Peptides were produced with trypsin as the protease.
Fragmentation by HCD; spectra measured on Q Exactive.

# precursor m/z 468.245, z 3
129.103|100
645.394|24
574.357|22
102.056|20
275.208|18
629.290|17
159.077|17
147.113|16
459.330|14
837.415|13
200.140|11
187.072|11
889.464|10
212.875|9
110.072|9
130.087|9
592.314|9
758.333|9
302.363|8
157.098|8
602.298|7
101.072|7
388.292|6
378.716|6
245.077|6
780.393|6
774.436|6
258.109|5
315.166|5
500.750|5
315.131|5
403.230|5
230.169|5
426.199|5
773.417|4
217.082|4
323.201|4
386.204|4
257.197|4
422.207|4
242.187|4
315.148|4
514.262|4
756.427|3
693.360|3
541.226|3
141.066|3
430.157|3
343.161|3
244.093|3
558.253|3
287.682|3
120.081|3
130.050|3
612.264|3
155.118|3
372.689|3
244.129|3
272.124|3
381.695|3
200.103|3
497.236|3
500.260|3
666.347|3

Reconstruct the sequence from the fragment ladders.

Precursor: m/z 468.245; charge: 3+; neutral mass: 1401.713 Da.

Reading the y ions from the C-terminus, with water plus a proton (19.018) as the start:
y1 147.113: +128.095 = K
y2 275.208: +128.095 = K
y3 388.292: +113.084 = L/I
y4 459.330: +71.038 = A
y5 574.357: +115.027 = D
y6 645.394: +71.037 = A
y7 774.436: +129.042 = E
y8 889.464: +115.028 = D
Step from the final y ion to the whole peptide (MH+): 513.26 = an unresolved gap

b-ion series, N-terminus onward, starting at 1.007 (a proton):
b2 200.140: +199.133 = possibly A + K
b3 315.166: +115.026 = D
b4 386.204: +71.038 = A
b5 514.262: +128.058 = Q
b6 629.290: +115.028 = D
b7 758.333: +129.043 = E

Reading, N- to C-terminus: <gap 199.133>DAQDEADALKK (unresolved stretches are given as masses). Read L as L or I.

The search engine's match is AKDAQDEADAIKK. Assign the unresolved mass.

AK weighs 199.132, for the gap of 199.133.
Peptide mass: 1401.710 Da (calculated).

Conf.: near certain
Matched peaks: 101.07 = Q immonium, 102.06 = E immonium, 129.10 = y1-H2O, 130.09 = y1-NH3, 147.11 = y1, 159.08 = int. DA-CO, 187.07 = int. DA, 200.10 = int. AQ, 200.14 = b2, 217.08 = int. DE-CO, 230.17 = y4^2+, 242.19 = int. IK, 244.09 = int. QD, 244.13 = int. KD, 245.08 = int. DE, 257.20 = y2-H2O, 258.11 = int. ADA, 275.21 = y2, 287.68 = y5^2+, 315.13 = int. DAQ, 315.15 = b6^2+, 315.17 = b3, 323.20 = y6^2+, 378.72 = y7-H2O^2+, 386.20 = b4, 388.29 = y3, 430.16 = int. DAQD, 459.33 = y4, 497.24 = b5-NH3, 500.26 = y9-H2O^2+, 500.75 = y9-NH3^2+, 514.26 = b5, 574.36 = y5, 602.30 = y11^2+, 612.26 = b6-NH3, 629.29 = b6, 645.39 = y6, 666.35 = y12^2+, 756.43 = y7-H2O, 758.33 = b7, 774.44 = y7, 889.46 = y8